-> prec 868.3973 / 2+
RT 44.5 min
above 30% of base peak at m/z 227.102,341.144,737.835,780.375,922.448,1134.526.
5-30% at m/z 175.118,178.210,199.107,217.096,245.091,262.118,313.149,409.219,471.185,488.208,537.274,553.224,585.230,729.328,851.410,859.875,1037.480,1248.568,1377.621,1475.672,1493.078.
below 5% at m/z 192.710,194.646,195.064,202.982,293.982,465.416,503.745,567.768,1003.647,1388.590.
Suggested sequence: FNPENPDAAGWQSFR (prob. 0.99)
Modifications: none
Molecular formula: C78H106N22O24
Error: +2.9 ppm
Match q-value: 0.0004
Neutral mass: 1734.780 Da
Order not fixed by the main ion series: F1-N2, G10-W11, S13-F14
Fragment matches:
  175.118 y1
  199.107 int PE-CO
  227.102 int PE
  245.091 b2-NH3
  262.118 b2
  341.144 int NPE
  409.219 y3
  471.185 b4-NH3
  488.208 b4
  537.274 y4
  553.224 int PENPD
  567.768 y10²⁺
  585.230 b5-NH3
  729.328 y13-NH3²⁺
  737.835 y13²⁺
  780.375 y6
  851.410 y7
  859.875 precursor-NH3²⁺
  922.448 y8
  1037.480 y9
  1134.526 y10
  1248.568 y11
  1377.621 y12

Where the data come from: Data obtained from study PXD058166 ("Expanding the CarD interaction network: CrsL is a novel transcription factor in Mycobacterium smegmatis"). Source organism: Mycolicibacterium smegmatis. The sample: material: cells; genotype: CarD-FLAG; treatment: anhydrotetracycline induction; dose: 1 ng/mL anhydrotetracycline; time: stationary phase (24 h); medium: Middlebrook 7H9 with 0.2% glycerol and 0.05% Tween 80; extract: anti-FLAG immunoprecipitation eluate. Protease: trypsin. Instrument: Orbitrap Fusion Lumos; fragmentation: HCD.